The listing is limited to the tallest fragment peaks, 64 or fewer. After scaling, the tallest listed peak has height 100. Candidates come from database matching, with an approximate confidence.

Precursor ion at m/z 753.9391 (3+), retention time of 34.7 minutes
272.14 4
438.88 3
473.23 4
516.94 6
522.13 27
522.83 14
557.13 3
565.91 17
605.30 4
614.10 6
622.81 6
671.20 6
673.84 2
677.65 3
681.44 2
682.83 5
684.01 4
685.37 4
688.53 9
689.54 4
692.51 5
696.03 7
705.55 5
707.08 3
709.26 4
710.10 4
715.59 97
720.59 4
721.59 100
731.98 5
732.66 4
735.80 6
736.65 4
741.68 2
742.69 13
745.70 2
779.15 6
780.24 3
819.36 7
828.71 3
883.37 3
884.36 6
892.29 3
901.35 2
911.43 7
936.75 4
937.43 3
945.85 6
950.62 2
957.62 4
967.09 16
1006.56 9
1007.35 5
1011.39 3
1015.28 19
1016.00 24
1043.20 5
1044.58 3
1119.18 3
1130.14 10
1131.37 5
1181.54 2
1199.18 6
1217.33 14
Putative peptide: TEMDKS[Phospho]PFNSPS[Phospho]PQDS[Phospho]PR 70%; else TEMDKSPFNS[Phospho]PS[Phospho]PQDS[Phospho]PR 10%; else TEMDKS[Phospho]PFNS[Phospho]PSPQDS[Phospho]PR 10%
The doubt is over which residue is modified.
Species: Mus musculus
Matched peaks, taking the likeliest candidate:
* 438.88 = y3
* 522.13 = y8^2+
* 565.91 = y9^2+ or b9^2+
* 721.59 = precursor-98^3+
* 892.29 = y14^2+
* 1006.56 = y16-18^2+ or y16-17^2+
* 1015.28 = y16^2+
* 1016.00 = b8
* 1119.18 = b10-98
* 1130.14 = y9 or b9
* 1217.33 = b10

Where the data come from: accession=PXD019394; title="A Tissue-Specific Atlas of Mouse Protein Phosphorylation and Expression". The sample comes from Mus musculus. Conditions of this sample: run type: fraction series; material: testis; extract: phosphopeptides, SCX-IMAC enrichment; fraction: 2. Protease: trypsin. Spectra were recorded on LTQ Orbitrap using CID fragmentation. MS2 resolution: low (0.5 m/z tolerance).